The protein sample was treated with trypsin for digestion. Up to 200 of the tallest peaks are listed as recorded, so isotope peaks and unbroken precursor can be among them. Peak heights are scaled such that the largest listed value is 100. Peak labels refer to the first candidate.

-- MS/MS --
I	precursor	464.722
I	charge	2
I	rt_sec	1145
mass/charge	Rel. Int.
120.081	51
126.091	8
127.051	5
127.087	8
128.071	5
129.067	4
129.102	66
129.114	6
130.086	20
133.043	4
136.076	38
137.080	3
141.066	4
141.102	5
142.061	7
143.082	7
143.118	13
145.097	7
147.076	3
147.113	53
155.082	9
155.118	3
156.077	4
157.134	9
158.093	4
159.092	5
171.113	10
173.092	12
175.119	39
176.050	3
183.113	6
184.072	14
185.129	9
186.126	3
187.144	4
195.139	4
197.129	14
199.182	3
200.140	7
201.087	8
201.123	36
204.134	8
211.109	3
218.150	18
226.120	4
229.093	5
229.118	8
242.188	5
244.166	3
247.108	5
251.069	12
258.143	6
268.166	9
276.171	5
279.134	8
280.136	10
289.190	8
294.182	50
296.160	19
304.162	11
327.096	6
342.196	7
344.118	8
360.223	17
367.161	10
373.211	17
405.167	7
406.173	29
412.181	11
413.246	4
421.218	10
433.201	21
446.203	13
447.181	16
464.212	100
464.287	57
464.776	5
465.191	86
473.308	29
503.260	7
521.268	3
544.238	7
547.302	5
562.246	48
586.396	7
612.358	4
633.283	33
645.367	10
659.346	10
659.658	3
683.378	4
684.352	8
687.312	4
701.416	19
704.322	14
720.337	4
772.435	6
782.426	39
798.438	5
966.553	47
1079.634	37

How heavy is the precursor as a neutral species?
Using (m/z − 1.00728) × 2, the mass is 927.429 Da.

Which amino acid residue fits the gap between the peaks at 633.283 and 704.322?
gap=71.039; residue=alanine (A); residue mass=71.037

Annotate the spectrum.
y1	175.119
y2	304.162
y3	433.201
y4	562.246
y5	633.283
y6	704.322
b3	296.160
y1-NH3	158.093
y4-H2O	544.238
b3-NH3	279.134
a2	197.129
a3	268.166
imm(R)	129.114

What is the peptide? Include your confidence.
[-17.0265]-QLAAEEER (firm)